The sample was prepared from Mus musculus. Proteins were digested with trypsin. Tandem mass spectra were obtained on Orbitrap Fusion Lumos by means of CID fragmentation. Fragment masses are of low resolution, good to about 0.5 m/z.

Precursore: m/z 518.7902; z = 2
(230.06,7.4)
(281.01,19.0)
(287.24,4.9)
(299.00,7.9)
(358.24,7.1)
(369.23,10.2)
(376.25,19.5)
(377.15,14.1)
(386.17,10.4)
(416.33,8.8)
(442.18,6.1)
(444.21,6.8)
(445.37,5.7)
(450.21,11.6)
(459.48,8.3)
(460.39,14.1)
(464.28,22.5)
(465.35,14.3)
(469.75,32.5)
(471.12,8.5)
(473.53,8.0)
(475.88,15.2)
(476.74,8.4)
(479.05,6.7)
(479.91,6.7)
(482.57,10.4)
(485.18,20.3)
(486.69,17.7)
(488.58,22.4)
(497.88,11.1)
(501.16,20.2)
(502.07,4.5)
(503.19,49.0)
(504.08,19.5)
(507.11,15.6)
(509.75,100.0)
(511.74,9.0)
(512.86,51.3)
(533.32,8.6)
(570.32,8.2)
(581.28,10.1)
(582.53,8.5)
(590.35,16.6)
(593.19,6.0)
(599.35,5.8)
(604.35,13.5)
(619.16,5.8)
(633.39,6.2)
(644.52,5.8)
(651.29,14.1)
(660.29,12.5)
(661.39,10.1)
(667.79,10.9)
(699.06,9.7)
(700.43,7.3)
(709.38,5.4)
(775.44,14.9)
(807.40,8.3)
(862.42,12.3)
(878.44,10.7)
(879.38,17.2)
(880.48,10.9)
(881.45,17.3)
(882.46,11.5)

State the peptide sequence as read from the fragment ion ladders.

Since the precursor at m/z 518.7902 has charge 2+, its neutral mass is 1035.566 Da.

b series, read from the N-terminus, starting from a proton (1.007):
b1 287.24: +286.23 = G with the terminal +229.16
b2 386.17: +98.93 = V
b3 533.32: +147.15 = F
b4 604.35: +71.03 = A
b6 775.44: +171.09 = possibly G + N (order not shown)
b7 862.42: +86.98 = S
Final b -> MH+ less water: 156.14 = R

Putting the steps together: (tmt)-GVFA[171.09 Da]SR. This is not a full sequence.

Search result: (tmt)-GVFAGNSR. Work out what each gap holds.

GN accounts for the 171.09 gap (calc. 171.064).
Calculated mass 1035.566 Da; observed 1035.566 Da.

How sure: 99%
Fragment annotation:
b1 287.24
y3 376.25
b2 386.17
precursor-H2O++ 509.75
b3 533.32
b4 604.35
y6 651.29
b6 775.44
b7 862.42